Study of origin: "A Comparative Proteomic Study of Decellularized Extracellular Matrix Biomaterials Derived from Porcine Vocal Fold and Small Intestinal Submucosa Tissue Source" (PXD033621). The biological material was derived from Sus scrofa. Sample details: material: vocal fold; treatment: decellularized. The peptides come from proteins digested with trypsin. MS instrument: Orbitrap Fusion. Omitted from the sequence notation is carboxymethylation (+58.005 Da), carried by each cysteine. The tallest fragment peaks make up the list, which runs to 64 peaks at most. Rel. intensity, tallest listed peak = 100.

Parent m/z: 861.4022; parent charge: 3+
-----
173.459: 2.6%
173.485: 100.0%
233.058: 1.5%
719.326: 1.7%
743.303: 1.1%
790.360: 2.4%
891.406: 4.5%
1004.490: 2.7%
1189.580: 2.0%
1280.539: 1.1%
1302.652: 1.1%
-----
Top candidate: CAVDAATAYENILNAITAAEDAADK (prob. 0.90)
Share of listed intensity explained: 15%
Bonds covered: 7 of 24
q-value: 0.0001
Assignments:
891.406 → y9
1004.490 → y10
790.360 → y8
1189.580 → y12
719.326 → y7
233.058 → b2
1302.652 → y13
1280.539 → b12
743.303 → b8-H2O